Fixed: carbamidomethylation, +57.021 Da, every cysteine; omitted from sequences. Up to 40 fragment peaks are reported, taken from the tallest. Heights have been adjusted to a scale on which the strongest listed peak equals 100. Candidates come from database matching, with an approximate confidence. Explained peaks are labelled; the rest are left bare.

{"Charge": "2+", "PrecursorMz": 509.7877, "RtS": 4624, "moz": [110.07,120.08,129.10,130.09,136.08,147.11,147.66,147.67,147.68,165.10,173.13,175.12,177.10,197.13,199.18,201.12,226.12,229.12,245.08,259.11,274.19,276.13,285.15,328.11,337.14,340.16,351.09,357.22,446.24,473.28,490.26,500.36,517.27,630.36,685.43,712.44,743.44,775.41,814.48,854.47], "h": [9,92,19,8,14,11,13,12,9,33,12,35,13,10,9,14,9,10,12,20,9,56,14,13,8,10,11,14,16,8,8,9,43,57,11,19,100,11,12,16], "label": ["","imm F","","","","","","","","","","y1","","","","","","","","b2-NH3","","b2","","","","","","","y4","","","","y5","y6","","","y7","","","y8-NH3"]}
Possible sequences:
- FQLLAAAER, 0.99
Modifications: none
Elemental formula: C46H75N13O13
Monoisotopic mass: 1017.5607 Da
Error: +0.1 ppm
Backbone bonds with an ion: 5 of 8
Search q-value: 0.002
Taxon: Mycobacterium tuberculosis
Precursor neutral mass: 1017.561 Da

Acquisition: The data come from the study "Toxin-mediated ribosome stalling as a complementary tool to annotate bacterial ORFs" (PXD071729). Sample origin: Mycobacterium tuberculosis H37Rv. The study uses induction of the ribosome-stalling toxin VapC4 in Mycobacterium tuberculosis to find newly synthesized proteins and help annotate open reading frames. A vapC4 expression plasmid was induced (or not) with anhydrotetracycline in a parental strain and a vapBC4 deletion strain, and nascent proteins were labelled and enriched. Cleaved with trypsin. Measured on Orbitrap Eclipse.